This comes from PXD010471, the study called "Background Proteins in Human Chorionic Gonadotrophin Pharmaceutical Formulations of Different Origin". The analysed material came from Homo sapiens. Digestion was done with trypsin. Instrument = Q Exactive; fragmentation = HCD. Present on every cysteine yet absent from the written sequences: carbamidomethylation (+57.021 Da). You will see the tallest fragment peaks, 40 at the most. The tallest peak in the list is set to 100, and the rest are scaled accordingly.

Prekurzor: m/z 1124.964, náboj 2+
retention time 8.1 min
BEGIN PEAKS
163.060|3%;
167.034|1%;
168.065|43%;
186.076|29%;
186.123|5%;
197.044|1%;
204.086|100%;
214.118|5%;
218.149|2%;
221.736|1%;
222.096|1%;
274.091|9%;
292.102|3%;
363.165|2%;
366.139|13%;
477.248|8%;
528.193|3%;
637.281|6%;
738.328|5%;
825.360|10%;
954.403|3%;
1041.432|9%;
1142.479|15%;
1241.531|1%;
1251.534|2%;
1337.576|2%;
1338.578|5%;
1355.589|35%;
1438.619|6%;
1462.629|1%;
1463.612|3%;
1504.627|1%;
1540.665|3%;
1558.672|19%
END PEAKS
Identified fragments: ox HexNAc-2H2O at 168.065 | ox HexNAc-H2O at 186.076 | a2 at 186.123 | ox HexNAc at 204.086 | b2 at 214.118 | y2 at 218.149 | ox HexHexNAc at 366.139 | y4 at 477.248 | ox Hex2HexNAc at 528.193 | y5 at 637.281 | y6 at 738.328 | y7 at 825.360 | y8 at 954.403 | y9 at 1041.432 | y10 at 1142.479 | Y0 at 1355.589 | Y1 at 1558.672
Putative peptide: NVTSESTCCVAK plus an N-glycan near 892 Da; its composition is open, taking the precursor as the M+1 isotope peak, 0.90
Precursor neutral mass: 2247.913 Da